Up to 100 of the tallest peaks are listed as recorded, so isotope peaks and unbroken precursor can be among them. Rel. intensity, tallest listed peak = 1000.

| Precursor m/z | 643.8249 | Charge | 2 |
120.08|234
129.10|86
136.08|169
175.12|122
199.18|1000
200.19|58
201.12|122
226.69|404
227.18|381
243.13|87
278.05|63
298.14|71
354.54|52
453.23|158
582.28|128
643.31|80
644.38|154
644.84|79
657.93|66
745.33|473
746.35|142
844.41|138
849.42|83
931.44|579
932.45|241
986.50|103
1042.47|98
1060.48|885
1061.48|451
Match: LLESVYEMFR (secure)
Modified residues: none
Calculated mass: 1285.6377 Da
Matched intensity: 78%
Bonds covered: 7 of 9
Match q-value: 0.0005
Organism: Homo sapiens
Observed mass: 1285.635 Da
Termini: one end was not made by the enzyme
Order not shown by the fragments: M8-F9
Fragment matches: y1 (175.12); y3 (453.23); y4 (582.28); y5 (745.33); y6 (844.41); y7 (931.44); y8 (1060.48); b2 (227.18); y8-H2O (1042.47); a2 (199.18); int(LE) (243.13); immonium F (120.08); immonium Y (136.08); a2 iso1 (200.19); y7 iso1 (932.45); y8 iso1 (1061.48)

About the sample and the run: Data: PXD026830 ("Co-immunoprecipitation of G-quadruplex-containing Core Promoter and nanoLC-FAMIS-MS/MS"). Organism: Homo sapiens. Biotinylated G4-containing core promoter DNA on streptavidin beads incubated with HEK293T nuclear extract ± TMPyP4; on-bead two-step trypsin digestion in urea, C18 StageTip desalting; EASY-nLC Hypersil GOLD C18, 3 h gradient, Orbitrap Exploris 480 with FAIMS Pro. Conditions of this sample: strain: HEK293T; material: nuclear extract; extract: pull-down with biotinylated G4-containing core promoter DNA; treatment: vehicle (DMSO). The peptides result from digestion with trypsin. The peptide ions were fragmented by HCD; the mass spectrometer was Orbitrap Exploris 480.